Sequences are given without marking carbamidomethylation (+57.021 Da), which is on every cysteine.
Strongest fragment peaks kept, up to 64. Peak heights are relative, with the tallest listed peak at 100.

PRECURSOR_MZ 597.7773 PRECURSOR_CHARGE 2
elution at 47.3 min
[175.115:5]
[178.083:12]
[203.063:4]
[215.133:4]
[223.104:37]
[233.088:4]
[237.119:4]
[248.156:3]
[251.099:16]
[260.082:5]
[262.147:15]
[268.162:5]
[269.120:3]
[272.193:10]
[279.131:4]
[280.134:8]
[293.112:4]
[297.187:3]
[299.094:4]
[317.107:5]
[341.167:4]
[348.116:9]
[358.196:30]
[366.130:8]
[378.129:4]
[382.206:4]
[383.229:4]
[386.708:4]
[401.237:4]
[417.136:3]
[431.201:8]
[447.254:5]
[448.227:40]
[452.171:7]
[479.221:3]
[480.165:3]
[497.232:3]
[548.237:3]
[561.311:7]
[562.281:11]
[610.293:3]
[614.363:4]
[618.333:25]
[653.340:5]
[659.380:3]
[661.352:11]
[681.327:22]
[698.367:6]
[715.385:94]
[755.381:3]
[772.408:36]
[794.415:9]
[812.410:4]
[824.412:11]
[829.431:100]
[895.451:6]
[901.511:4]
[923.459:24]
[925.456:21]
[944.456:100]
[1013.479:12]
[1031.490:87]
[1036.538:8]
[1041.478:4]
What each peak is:
* 262.15 = y2
* 448.23 = y3
* 561.31 = y4
* 618.33 = y5
* 715.39 = y6
* 358.20 = y6^2+
* 772.41 = y7
* 386.71 = y7^2+
* 829.43 = y8
* 944.46 = y9
* 1031.49 = y10
* 251.10 = b2
* 366.13 = b3
* 480.17 = b5
* 431.20 = y3-NH3
* 698.37 = y6-NH3
* 755.38 = y7-NH3
* 812.41 = y8-NH3
* 1013.48 = y10-H2O
* 233.09 = b2-H2O
* 348.12 = b3-H2O
* 223.10 = a2
* 203.06 = internal SD
* 268.16 = internal PGL
* 317.11 = internal SDGG
Peptide matches:
1. YSDGGPGLWSR (99%)
Chemical formula: C53H75N15O17 | Theoretical neutral mass: 1193.5465 Da | Share of listed intensity explained: 72% | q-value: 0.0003 | From protein: Internal virion protein (gp37, A9J7C5) | Species: Pseudomonas phage

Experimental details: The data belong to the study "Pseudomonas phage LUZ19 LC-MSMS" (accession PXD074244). The sample analysed here came from Pseudomonas phage LUZ19. Proteins were digested with trypsin. The measurements were made on impact II.